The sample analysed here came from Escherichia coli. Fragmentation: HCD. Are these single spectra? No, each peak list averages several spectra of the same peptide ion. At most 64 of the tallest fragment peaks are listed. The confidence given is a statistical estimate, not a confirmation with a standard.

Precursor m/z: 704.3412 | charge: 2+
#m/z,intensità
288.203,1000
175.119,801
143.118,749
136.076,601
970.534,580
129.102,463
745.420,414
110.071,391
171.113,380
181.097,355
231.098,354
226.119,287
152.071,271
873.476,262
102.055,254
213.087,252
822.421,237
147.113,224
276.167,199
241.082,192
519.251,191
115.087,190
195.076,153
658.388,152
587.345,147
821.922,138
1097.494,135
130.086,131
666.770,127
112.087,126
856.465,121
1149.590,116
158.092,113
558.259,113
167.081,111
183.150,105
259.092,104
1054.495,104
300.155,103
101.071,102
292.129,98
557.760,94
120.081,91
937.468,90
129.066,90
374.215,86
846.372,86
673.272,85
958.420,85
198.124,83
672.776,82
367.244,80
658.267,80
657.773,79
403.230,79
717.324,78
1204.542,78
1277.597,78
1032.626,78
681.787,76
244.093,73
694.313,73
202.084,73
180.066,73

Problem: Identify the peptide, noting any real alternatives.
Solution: {"EEY(+15.99)PQSAAIDLR": "near certain, 99%"}

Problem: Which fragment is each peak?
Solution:
175.12 → y1
288.20 → y2
403.23 → y3
587.35 → y5
658.39 → y6
745.42 → y7
873.48 → y8
970.53 → y9
1149.59 → y10
259.09 → b2
158.09 → y1-17
241.08 → b2-18
102.06 → a1
231.10 → a2
198.12 → int(PQ-28)
226.12 → int(PQ)
300.16 → int(AID)
101.07 → immonium Q
112.09 → immonium R-17
136.08 → immonium Y

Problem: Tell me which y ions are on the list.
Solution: y1, y2, y3, y5, y6, y7, y8, y9 and y10.